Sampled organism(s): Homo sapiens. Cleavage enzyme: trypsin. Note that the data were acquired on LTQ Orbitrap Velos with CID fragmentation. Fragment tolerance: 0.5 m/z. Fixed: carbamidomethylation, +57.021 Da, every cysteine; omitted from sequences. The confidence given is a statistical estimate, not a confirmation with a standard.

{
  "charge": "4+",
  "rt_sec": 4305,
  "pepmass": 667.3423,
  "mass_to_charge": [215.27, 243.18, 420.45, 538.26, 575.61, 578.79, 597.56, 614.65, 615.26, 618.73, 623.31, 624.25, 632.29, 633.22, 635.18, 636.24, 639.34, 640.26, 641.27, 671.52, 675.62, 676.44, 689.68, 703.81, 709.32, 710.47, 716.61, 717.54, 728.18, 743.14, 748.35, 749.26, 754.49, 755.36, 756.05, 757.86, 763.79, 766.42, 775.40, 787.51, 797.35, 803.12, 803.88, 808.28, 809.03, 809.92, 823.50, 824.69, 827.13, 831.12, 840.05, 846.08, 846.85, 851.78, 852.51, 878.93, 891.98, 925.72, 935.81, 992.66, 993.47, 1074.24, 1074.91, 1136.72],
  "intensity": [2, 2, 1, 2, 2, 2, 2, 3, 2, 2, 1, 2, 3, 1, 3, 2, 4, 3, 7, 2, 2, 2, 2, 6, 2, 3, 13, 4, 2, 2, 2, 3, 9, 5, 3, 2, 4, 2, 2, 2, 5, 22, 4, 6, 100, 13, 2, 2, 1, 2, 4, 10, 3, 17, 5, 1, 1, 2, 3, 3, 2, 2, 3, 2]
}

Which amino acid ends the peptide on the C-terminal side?
Lysine, written K.

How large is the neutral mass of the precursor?
The expression (m/z − 1.00728) × 4 evaluates to 2665.340 Da.

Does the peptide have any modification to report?
Yes, record a heavy SILAC label on K16, a heavy SILAC label on K18 and a heavy SILAC label on K22.

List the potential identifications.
{"LEYNYNSHNVYIMADK[Label:13C(6)15N(2)]QK[Label:13C(6)15N(2)]NGIK[Label:13C(6)15N(2)]": "99%"}

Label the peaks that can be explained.
578.79 y10++ | 935.81 y16++ | 992.66 y17++ | 1074.24 y18++ | 754.49 y19+++ | 809.03 y20+++ | 851.78 y21+++ | 797.35 b6+ | 756.05 b12++ | 846.08 y21-H2O+++ | 215.27 a2+ | 716.61 y18+++ or y12++ | 803.12 y20-H2O+++ or y20-NH3+++